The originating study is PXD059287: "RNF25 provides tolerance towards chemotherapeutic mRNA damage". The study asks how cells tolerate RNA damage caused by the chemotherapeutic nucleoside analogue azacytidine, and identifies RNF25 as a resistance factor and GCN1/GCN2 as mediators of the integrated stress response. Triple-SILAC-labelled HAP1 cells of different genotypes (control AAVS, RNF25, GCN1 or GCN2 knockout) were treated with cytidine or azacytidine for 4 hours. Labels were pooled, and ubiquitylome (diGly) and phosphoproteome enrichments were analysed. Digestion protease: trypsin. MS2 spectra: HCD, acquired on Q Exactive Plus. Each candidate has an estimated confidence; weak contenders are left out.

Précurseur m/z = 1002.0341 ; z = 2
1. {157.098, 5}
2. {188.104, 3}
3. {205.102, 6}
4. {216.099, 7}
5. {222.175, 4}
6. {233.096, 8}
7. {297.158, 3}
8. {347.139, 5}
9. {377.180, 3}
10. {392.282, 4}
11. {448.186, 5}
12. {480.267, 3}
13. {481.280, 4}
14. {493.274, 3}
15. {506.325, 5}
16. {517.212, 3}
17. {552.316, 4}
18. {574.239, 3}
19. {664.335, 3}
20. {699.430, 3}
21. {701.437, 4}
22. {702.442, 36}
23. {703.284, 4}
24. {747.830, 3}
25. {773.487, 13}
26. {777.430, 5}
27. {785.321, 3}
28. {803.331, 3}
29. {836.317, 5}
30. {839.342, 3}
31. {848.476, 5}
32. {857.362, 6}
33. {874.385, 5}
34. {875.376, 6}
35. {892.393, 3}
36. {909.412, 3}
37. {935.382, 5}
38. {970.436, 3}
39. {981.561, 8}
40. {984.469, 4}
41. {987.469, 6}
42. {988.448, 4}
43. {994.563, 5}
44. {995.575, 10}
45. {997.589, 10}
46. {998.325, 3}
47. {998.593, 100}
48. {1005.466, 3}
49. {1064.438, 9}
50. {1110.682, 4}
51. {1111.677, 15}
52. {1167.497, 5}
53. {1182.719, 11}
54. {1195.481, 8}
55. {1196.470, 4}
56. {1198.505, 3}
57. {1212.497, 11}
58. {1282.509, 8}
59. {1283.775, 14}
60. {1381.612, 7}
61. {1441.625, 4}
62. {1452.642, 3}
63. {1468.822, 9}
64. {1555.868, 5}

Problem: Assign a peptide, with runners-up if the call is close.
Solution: TMNTSGQTALPQAPVNGLAK(+4) (99%)

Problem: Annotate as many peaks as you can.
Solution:
188.104	int. NT-CO
205.102	a2
216.099	int. NT
222.175	y2
233.096	b2
297.158	int. PQA
347.139	b3
392.282	y4
448.186	b4
481.280	int. PVNGL
493.274	int. PQAPV
506.325	y5
517.212	b5-H2O
552.316	int. PVNGLA
574.239	b6-H2O
702.442	y7
703.284	b7-NH3
773.487	y8
803.331	b8-H2O
874.385	b9-H2O
892.393	b9
981.561	y10-NH3
987.469	b10-H2O
988.448	b10-NH3
998.593	y10
1005.466	b10
1111.677	y11
1182.719	y12
1283.775	y13
1468.822	y15
1555.868	y16

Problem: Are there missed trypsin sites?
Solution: Zero.